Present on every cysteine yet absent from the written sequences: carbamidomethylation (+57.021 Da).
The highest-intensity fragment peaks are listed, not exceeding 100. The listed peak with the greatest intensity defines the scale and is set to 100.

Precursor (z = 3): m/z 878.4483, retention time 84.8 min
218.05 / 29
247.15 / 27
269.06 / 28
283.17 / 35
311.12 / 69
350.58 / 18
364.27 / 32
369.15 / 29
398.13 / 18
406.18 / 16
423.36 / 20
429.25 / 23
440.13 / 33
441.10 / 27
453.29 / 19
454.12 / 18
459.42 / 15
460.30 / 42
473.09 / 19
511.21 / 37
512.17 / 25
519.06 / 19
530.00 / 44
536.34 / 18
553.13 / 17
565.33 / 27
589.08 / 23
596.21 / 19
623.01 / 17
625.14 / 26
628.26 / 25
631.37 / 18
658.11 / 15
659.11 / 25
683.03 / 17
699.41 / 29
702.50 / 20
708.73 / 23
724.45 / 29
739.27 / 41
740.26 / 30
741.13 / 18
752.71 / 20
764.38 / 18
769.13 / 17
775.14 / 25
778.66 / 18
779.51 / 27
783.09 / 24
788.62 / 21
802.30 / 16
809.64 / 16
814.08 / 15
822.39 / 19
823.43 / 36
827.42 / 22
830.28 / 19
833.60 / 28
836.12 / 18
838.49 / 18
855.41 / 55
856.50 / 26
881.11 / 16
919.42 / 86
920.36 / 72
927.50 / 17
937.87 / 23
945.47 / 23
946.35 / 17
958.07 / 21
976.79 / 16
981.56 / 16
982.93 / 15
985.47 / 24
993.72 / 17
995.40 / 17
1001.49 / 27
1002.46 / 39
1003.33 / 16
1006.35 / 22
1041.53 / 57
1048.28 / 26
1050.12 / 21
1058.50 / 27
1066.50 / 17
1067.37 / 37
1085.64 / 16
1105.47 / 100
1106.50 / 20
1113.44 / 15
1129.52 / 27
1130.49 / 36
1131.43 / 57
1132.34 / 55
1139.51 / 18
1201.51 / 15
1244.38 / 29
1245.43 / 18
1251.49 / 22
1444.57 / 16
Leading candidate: M(ox)VGVGESVGIIAAQSIGEPGTQLTM(ox)R (99%)
Error: +1.2 ppm
Neutral mass: 2632.323 Da
Fragment assignments:
423.36,y3+
536.34,y4+
822.39,y7+
919.42,y8+
1048.28,y9+
1105.47,y10+
752.71,y14++
788.62,y15++
247.15,b2+
589.08,b6+
775.14,b8+
945.47,b10+
1058.50,b11+
1129.52,b12+
985.47,b21++
406.18,y3-NH3+
1201.51,y11-NH3+
927.50,b10-H2O+
460.30,b5+ or y8++
946.35,b10+ isotope
1106.50,y10+ isotope

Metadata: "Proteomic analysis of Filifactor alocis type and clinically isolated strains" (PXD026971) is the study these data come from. Organism of origin: Filifactor alocis. Conditions of this sample: material: cells; medium: fastidious anaerobe agar; time: 3 days; extract: tryptic digest (PreOmics iST). For digestion, trypsin was used. Fragment spectra were generated by HCD and measured on Orbitrap Fusion. Fragment tolerance: 0.5 m/z.